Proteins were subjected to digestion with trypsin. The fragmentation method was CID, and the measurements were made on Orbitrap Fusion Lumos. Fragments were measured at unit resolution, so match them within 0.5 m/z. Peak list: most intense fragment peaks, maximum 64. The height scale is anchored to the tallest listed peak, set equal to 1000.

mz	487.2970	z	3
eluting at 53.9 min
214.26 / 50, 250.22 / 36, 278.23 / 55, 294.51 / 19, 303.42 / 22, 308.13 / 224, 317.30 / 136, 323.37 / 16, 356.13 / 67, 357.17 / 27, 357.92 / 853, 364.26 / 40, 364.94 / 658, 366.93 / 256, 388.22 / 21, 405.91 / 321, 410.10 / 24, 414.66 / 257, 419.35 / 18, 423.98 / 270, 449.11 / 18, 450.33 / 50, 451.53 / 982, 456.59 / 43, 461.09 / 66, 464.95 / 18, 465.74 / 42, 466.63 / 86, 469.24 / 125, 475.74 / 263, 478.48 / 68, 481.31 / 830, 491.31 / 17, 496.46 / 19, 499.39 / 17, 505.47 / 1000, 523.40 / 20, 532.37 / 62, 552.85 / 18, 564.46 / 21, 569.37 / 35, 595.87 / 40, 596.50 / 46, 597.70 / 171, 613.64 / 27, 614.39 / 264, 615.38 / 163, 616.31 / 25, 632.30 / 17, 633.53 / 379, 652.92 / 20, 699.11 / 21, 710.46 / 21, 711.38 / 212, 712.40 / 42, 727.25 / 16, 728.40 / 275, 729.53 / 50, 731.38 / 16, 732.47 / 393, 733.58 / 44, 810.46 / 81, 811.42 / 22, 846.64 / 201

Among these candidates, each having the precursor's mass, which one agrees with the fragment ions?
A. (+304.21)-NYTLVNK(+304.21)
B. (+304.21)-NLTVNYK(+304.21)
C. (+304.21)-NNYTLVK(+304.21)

The answer is B, (+304.21)-NLTVNYK(+304.21).

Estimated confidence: 0.99
Fragment annotation:
b3(2+)	317.30
b4-H2O(2+)	357.92
y3(2+)	364.94
b4(2+)	366.93
y4(2+)	414.66
b5(2+)	423.98
y1	451.53
parent-H2O(3+)	481.31
b6(2+)	505.47
b2	532.37
y2-H2O	596.50
y2	614.39
b3	633.53
y3-H2O	710.46
y3-NH3	711.38
y3-NH3 M+1	712.40
y3	728.40
y3 M+1	729.53
b4	732.47
b4 M+1	733.58
y4-NH3	810.46
y4-NH3 M+1	811.42
b5	846.64